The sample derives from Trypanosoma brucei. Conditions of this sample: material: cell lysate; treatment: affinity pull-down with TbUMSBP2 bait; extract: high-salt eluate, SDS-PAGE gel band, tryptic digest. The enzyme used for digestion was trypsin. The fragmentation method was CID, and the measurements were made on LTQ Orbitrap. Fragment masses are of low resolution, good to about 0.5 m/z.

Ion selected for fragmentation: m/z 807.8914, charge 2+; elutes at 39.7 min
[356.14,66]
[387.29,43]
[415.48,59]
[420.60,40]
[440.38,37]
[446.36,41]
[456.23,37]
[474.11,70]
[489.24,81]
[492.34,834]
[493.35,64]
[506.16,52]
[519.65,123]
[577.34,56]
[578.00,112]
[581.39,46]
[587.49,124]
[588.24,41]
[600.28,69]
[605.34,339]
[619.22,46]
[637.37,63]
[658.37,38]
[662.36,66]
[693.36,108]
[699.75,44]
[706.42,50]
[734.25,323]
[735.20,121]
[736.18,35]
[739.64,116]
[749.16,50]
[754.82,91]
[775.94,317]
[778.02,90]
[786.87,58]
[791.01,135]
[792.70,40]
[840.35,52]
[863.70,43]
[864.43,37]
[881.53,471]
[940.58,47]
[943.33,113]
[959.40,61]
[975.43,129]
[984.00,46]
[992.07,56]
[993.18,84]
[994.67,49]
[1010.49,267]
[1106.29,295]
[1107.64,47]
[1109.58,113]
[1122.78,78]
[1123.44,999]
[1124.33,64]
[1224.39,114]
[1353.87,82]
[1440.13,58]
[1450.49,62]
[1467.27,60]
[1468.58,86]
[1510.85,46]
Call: NFEDVEFELPTFK 0.99
PTMs: none | Bonds covered: 6 of 12 | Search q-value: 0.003 | Protein match: Heat shock protein, putative (Tb10.389.0880, Q388X2) | Taxon: Trypanosoma brucei | Observed mass: 1613.768 Da | Residues the ladder does not order: N1-F2, V5-E6, F7-L9, P10-F12
Assigned peaks:
  474.11 y4-18
  489.24 b4-17
  492.34 y4
  493.35 y4 isotope
  506.16 b4
  577.34 a5
  605.34 y5 or b5
  734.25 y6 or b6
  881.53 y7
  1010.49 y8 or b8
  1106.29 b9-17
  1109.58 y9
  1123.44 b9
  1124.33 b9 isotope
  1224.39 y10
  1353.87 y11
  1450.49 b12-18
  1468.58 b12